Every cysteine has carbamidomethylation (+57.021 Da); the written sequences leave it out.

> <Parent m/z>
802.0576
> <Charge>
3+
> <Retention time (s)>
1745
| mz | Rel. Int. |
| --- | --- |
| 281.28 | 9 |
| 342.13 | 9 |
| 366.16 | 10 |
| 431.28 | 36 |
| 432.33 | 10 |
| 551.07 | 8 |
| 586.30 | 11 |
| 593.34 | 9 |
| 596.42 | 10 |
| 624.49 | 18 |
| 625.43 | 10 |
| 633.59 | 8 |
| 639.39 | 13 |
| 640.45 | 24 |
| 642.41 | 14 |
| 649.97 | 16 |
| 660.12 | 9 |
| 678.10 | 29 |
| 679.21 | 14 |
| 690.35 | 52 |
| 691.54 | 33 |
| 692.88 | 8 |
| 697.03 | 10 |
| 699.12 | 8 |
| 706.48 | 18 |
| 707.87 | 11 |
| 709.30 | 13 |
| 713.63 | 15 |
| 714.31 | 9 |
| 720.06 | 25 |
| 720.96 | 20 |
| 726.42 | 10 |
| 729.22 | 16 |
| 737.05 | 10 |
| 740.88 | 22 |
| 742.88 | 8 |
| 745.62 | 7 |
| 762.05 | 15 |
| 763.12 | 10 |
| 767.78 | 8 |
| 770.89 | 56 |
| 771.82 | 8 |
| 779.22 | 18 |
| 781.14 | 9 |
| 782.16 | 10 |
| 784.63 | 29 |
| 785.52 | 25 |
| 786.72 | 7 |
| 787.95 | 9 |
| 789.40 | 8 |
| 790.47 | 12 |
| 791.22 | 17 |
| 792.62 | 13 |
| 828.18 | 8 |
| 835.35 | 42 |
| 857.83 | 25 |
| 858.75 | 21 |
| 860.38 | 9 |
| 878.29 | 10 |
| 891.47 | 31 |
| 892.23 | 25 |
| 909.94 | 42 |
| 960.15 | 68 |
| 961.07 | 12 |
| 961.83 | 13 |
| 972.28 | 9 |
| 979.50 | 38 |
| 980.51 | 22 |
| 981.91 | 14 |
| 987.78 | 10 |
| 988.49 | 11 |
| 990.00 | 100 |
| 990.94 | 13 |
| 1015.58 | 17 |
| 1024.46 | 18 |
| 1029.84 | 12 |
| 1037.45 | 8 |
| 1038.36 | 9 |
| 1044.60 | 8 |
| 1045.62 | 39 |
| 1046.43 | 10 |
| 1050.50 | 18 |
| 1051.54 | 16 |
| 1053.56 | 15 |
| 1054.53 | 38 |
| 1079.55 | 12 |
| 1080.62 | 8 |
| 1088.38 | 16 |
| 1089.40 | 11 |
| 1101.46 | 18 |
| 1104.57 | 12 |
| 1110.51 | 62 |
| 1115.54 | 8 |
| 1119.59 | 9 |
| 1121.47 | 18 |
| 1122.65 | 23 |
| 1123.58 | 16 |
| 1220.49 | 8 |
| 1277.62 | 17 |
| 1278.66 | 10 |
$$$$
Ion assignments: none made
First choice: unidentified

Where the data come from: Sample details: organism: Azotobacter chroococcum; strain: NCIMB 8003; material: cells. The sample was digested using trypsin. MS instrument: Orbitrap Fusion | fragmentation: CID. Fragment tolerance: 0.5 m/z.